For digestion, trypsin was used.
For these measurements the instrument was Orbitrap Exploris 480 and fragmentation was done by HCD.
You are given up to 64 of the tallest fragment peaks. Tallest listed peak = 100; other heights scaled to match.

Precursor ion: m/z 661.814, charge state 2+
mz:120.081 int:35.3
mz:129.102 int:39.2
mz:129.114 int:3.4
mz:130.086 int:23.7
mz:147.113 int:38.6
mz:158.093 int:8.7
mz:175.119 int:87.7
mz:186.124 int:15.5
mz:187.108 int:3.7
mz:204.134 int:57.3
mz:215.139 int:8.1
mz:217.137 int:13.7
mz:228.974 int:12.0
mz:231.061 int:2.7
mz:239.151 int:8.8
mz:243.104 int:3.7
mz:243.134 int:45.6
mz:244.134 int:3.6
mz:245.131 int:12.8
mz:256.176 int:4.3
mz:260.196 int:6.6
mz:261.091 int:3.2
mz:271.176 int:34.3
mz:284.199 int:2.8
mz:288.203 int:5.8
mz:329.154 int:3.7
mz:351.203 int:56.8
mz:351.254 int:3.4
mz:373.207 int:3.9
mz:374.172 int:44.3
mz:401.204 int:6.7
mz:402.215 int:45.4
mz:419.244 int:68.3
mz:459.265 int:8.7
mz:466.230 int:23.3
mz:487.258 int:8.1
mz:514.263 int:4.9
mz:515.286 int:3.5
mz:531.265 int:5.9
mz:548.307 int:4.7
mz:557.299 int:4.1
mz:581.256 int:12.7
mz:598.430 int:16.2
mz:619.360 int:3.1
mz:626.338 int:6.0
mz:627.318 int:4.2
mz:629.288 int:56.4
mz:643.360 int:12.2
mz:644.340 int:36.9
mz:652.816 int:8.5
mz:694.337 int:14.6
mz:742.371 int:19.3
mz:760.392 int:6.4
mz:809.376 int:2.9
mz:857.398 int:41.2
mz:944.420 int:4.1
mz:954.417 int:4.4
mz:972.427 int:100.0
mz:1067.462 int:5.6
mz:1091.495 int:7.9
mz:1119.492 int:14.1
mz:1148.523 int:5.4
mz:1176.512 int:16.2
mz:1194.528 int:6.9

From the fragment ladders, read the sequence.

Precursor at m/z 661.814 and 2+, hence neutral mass 1321.613 Da.

Reading the y ions from the C-terminus, with water plus a proton (19.018) as the start:
y1 147.113: +128.095 = K
y2 204.134: +57.021 = G
y3 351.203: +147.069 = F
y4 466.230: +115.027 = D
y5 581.256: +115.026 = D
y6 694.337: +113.081 = L/I
y7 809.376: +115.039 = D
y9 1067.462: +258.086 = a gap consistent with E + E
From the last y ion to the whole peptide (MH+): 255.16 = a mass that would fit R + V

In the b series, reading runs from the N-terminus and begins at a proton (1.007):
b2 256.176: +255.169 = a mass that would fit R + V
b4 514.263: +258.087 = a gap consistent with E + E
b5 629.288: +115.025 = D
b6 742.371: +113.083 = L/I
b7 857.398: +115.027 = D
b8 972.427: +115.029 = D
b9 1119.492: +147.065 = F
b10 1176.512: +57.020 = G
Subtract the last b ion from the whole peptide (MH+, less water): 128.10 = K

Reading, N- to C-terminus: <gap 255.169><gap 258.087>DLDDFGK (unresolved stretches are given as masses). Mass does not tell L from I, so L stands for either.

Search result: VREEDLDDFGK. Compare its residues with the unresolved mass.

VR weighs 255.170, for the gap of 255.169.
EE weighs 258.085, for the gap of 258.087.
Its calculated mass is 1321.615 Da, and the precursor gives 1321.613.

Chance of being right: 99%
Ion assignments: 147.113 [y(1)], 204.134 [y(2)], 351.203 [y(3)], 466.230 [y(4)], 581.256 [y(5)], 694.337 [y(6)], 809.376 [y(7)], 1067.462 [y(9)], 256.176 [b(2)], 514.263 [b(4)], 629.288 [b(5)], 742.371 [b(6)], 857.398 [b(7)], 972.427 [b(8)], 1119.492 [b(9)], 1176.512 [b(10)], 129.102 [y(1)-H2O], 130.086 [y(1)-NH3], 186.124 [y(2)-H2O], 187.108 [y(2)-NH3], 239.151 [b(2)-NH3], 954.417 [b(8)-H2O], 1091.495 [a(9)], 1148.523 [a(10)], 652.816 [parent-H2O^2], 231.061 [internal DD], 120.081 [imm. F], 129.114 [imm. R]